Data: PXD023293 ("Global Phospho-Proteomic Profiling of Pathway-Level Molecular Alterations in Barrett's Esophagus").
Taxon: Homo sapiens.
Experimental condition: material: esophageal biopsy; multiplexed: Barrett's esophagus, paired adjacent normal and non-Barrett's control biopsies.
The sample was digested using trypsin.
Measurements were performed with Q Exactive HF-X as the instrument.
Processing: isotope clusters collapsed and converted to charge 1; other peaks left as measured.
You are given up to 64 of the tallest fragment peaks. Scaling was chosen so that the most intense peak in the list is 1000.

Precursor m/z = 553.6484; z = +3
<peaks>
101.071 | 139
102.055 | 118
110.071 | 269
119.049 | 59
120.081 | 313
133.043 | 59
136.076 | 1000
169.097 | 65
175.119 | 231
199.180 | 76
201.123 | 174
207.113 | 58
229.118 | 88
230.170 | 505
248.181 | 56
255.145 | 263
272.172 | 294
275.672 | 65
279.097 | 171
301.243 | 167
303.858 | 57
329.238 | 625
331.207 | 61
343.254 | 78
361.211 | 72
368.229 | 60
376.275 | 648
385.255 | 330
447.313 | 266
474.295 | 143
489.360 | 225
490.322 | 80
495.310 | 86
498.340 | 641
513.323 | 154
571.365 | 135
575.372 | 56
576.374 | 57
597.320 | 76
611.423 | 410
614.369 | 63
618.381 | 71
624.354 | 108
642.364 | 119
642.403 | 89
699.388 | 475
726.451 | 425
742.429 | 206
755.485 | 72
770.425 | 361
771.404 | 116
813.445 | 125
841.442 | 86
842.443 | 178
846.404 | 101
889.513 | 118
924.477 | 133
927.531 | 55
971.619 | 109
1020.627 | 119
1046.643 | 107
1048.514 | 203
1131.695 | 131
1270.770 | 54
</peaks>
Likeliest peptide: [+229.1629]-VPSEGAYDIILPR
Estimated probability: 0.99
Other possibilities: n/a
Modifications: a TMT 6/10/11-plex tag on the N-terminus
Chemical formula: C73[13C]4H124N17[15N]O22
Error: -0.5 ppm
Intensity explained: 61%
Bond coverage: 11 of 12
Organism: Homo sapiens
Fragment matches: 175.12 y1; 272.17 y2; 385.26 y3; 498.34 y4; 611.42 y5; 726.45 y6; 889.51 y7; 329.24 b1; 513.32 b3; 642.36 b4; 699.39 b5; 770.43 b6; 1048.51 b8; 255.15 y2-NH3; 368.23 y3-NH3; 495.31 b3-H2O; 624.35 b4-H2O; 301.24 a1; 614.37 a4; 742.43 a6; 201.12 internal-DI-CO; 229.12 internal-DI; 279.10 internal-YD; 102.06 E immonium; 136.08 Y immonium; 230.17 tag ion